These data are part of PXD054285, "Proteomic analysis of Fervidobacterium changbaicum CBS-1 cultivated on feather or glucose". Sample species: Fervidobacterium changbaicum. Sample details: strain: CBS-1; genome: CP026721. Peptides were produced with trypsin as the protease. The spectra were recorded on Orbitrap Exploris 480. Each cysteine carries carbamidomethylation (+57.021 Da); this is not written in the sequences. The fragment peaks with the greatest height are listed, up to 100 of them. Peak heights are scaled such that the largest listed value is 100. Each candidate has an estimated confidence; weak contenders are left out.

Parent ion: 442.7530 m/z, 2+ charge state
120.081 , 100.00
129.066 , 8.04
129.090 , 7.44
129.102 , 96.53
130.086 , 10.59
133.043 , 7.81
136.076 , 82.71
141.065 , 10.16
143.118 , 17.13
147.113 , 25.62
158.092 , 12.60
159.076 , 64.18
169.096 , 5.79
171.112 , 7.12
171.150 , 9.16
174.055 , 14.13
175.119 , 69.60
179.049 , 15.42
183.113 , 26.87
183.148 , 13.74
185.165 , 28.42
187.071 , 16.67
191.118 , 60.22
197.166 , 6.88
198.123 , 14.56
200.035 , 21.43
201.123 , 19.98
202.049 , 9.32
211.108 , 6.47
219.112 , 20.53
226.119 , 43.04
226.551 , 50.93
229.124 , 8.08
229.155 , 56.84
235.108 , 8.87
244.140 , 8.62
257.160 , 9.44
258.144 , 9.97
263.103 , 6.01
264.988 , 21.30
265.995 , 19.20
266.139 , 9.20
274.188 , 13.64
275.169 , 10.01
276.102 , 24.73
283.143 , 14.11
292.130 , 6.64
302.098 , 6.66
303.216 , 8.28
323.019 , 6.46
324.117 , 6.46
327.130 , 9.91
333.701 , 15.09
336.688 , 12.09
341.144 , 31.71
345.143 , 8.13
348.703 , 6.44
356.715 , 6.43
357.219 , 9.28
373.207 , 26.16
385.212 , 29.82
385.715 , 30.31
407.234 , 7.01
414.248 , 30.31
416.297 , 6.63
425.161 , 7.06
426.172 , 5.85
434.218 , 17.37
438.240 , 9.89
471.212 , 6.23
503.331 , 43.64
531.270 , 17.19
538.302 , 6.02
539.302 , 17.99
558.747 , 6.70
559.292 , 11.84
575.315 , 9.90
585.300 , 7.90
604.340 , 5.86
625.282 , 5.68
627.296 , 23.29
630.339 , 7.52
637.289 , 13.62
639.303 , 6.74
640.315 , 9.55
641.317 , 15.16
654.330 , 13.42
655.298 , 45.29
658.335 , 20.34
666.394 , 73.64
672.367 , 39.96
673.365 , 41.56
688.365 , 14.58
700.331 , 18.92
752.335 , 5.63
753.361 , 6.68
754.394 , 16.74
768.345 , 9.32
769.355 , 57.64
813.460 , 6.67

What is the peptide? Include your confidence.
AFYSIKR, probability 0.99

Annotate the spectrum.
| m/z | ion |
|---|---|
| 120.081 | Imm-F |
| 136.076 | Imm-Y |
| 666.394 | y5 |
| 175.119 | y1 |
| 191.118 | a2 |
| 503.331 | y4 |
| 219.112 | b2 |
| 333.701 | y5++ |
| 158.092 | y1-NH3 |
| 303.216 | y2 |
| 407.234 | y6++ |
| 813.460 | y6 |
| 416.297 | y3 |

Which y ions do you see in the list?
y1, y2, y3, y4, y5 and y6.

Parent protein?
Enolase (eno, A0ABX5QSN3), residues 425 to 431.

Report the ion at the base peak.
It is Imm-F at m/z 120.081: the immonium ion of phenylalanine.